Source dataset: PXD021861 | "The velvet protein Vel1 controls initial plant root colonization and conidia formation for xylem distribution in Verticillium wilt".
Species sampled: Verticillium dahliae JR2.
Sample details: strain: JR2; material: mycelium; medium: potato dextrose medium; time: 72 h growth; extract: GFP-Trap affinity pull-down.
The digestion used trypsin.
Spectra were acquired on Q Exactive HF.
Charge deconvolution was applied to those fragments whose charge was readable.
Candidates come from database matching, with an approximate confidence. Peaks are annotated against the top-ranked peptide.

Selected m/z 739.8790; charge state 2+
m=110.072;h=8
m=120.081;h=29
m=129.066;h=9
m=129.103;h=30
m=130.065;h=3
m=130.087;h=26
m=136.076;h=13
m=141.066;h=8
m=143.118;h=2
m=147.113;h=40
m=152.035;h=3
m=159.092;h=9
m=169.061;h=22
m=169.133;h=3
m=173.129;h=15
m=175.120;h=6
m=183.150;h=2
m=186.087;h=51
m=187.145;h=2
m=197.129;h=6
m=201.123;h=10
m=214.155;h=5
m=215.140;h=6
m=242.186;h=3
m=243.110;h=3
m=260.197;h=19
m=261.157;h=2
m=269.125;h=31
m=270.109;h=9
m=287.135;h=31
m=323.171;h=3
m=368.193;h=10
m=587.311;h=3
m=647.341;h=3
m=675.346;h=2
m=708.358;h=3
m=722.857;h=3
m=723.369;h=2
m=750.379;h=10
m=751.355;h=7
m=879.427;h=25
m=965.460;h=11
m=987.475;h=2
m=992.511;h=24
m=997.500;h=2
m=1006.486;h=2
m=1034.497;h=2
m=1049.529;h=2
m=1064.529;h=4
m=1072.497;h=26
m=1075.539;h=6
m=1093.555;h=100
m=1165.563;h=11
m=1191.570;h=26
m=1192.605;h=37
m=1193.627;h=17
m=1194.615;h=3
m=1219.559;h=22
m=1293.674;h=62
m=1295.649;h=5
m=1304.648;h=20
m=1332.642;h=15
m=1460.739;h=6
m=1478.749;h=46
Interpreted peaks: 120.081 (imm F); 129.103 (y1-H2O+); 130.087 (y1-NH3+); 136.076 (imm Y); 147.113 (y1+); 169.061 (b2-NH3+); 173.129 (int(TV-CO)); 186.087 (b2+); 187.145 (int(TI-CO)); 197.129 (int(TI-H2O)); 201.123 (int(TV)); 215.140 (int(TI)); 242.186 (y2-H2O+); 260.197 (y2+); 269.125 (b3-H2O+); 270.109 (b3-NH3+); 287.135 (b3+); 368.193 (b4-H2O+); 647.341 (y11++); 723.369 (a7+); 751.355 (b7+); 879.427 (y7+); 992.511 (y8+); 1072.497 (b10+); 1075.539 (y9-H2O+); 1093.555 (y9+); 1191.570 (a11+); 1192.605 (y10+); 1219.559 (b11+); 1293.674 (y11+); 1304.648 (a12+); 1332.642 (b12+); 1478.749 (parent+)
Peptide: GQTVTIEYTGFLK and a sodium ion in place of a proton (+21.982 Da), position not fixed by the fragments
Estimated confidence: 0.90
Precursor neutral mass: 1477.743 Da